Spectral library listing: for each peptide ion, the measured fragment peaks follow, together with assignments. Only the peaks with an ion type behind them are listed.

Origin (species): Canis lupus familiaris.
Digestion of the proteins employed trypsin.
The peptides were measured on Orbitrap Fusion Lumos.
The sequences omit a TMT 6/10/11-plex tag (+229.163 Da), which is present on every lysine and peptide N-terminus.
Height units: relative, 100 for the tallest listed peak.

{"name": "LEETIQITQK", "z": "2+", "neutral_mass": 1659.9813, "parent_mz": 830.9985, "peaks": [[230.170, 100, "intact tag"], [315.259, 19, "a1"], [343.254, 23, "b1"], [376.276, 26, "y1"], [444.302, 9, "a2"], [472.298, 11, "b2"], [487.307, 7, "y2-NH3"], [504.334, 14, "y2"], [601.339, 20, "b3"], [605.383, 21, "y3"], [674.395, 7, "a4"], [702.388, 25, "b4"], [718.467, 12, "y4"], [815.471, 26, "b5"], [822.481, 8, "precursor-NH3^2"], [846.520, 16, "y5"], [915.536, 8, "a6"], [943.530, 44, "b6"], [959.617, 7, "y6"], [1056.621, 13, "b7"], [1157.661, 8, "b8"], [1189.689, 7, "y8"]]}
Est. probability: 0.99

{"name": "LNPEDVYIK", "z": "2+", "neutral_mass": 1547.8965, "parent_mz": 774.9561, "peaks": [[230.170, 100, "intact tag"], [315.260, 22, "a1"], [342.130, 8, "int PED"], [343.254, 31, "b1"], [376.276, 49, "y1"], [429.302, 11, "a2"], [457.297, 37, "b2"], [489.360, 19, "y2"], [652.424, 23, "y3"], [655.397, 7, "a4"], [683.391, 8, "b4"], [751.491, 25, "y4"], [798.419, 46, "b5"], [897.491, 12, "b6"], [1060.553, 18, "b7"], [1092.615, 19, "y7"], [1206.660, 12, "y8"]]}
Est. probability: 0.99

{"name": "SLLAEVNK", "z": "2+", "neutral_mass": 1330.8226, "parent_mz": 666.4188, "peaks": [[230.170, 100, "intact tag"], [289.207, 11, "a1"], [314.171, 3, "int LAE"], [317.203, 52, "b1"], [376.276, 28, "y1"], [402.292, 21, "a2"], [412.276, 4, "b2-H2O"], [430.287, 58, "b2"], [473.293, 5, "y2-NH3"], [490.320, 45, "y2"], [515.376, 13, "a3"], [543.371, 65, "b3"], [586.416, 2, "a4"], [589.388, 34, "y3"], [614.409, 41, "b4"], [700.420, 5, "y4-H2O"], [715.455, 11, "a5"], [718.431, 27, "y4"], [743.451, 62, "b5"], [789.468, 55, "y5"], [814.522, 4, "a6"], [842.520, 29, "b6"], [902.552, 29, "y6"], [956.562, 15, "b7"], [1015.636, 20, "y7"]]}
Est. probability: 0.99

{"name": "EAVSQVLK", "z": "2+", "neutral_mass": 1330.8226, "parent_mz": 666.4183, "peaks": [[101.071, 3, "Imm-Q"], [102.055, 2, "Imm-E"], [230.170, 100, "intact tag"], [315.166, 5, "int VSQ"], [331.217, 12, "a1"], [359.213, 33, "b1"], [376.276, 57, "y1"], [402.253, 9, "a2"], [430.250, 38, "b2"], [443.282, 8, "y6-NH3^2"], [489.360, 29, "y2"], [501.324, 13, "a3"], [529.319, 37, "b3"], [588.429, 17, "y3"], [598.339, 5, "b4-H2O"], [616.351, 19, "b4"], [716.414, 10, "a5"], [716.486, 9, "y4"], [726.401, 16, "b5-H2O"], [744.410, 32, "b5"], [803.518, 32, "y5"], [815.486, 9, "a6"], [843.479, 39, "b6"], [902.589, 15, "y6"], [956.562, 15, "b7"], [973.625, 17, "y7"]]}
Est. probability: 0.99

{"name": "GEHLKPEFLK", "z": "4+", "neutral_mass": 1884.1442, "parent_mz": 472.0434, "peaks": [[110.071, 16, "Imm-H"], [120.081, 4, "Imm-F"], [199.108, 18, "int PE-CO"], [227.103, 17, "int PE"], [230.170, 100, "intact tag"], [287.192, 4, "b1"], [333.694, 2, "b4^2"], [374.173, 6, "int PEF"], [376.277, 41, "y1"], [388.241, 12, "a2"], [416.236, 45, "b2"], [431.767, 3, "y5^2"], [455.318, 4, "int KP"], [489.362, 25, "y2"], [525.300, 40, "a3"], [553.295, 87, "b3"], [584.362, 2, "int KPE"], [636.432, 35, "y3"], [638.387, 4, "a4"], [666.383, 9, "b4"], [666.940, 4, "y7^2"], [747.463, 5, "y4-H2O"], [765.476, 11, "y4"], [862.528, 18, "y5"], [995.644, 24, "a5"], [1023.639, 43, "b5"], [1219.787, 12, "y6"], [1221.741, 3, "a7"], [1249.733, 6, "b7"]]}
Est. probability: 0.99